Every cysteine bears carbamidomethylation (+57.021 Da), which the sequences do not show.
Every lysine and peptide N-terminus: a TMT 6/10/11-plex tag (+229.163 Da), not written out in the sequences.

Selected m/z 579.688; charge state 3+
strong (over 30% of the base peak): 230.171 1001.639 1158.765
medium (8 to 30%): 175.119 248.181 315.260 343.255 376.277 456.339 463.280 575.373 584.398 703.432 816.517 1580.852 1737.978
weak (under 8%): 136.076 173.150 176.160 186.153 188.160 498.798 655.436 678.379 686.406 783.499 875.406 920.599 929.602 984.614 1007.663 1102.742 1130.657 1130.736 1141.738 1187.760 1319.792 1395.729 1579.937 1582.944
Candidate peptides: {"QEIEKFQK": 0.60}
Observed mass: 1736.042 Da
Matched peaks:
y1: 376.28
cleaved tag: 230.17

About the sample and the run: The sample analysed here came from Homo sapiens. Experimental condition: strain: iPSC line with NKX2-1 GFP and SFTPC tdTomato reporters; material: iPSC-derived alveolar epithelial type 2 cells; genotype: doxycycline-inducible KRAS G12D in AAVS1; extract: whole proteome; tmt mix: doxycycline vs vehicle. The protease here was trypsin. Instrument: Q Exactive HF-X. Fragment peaks have been charge-reduced to 1+ wherever their charge could be determined.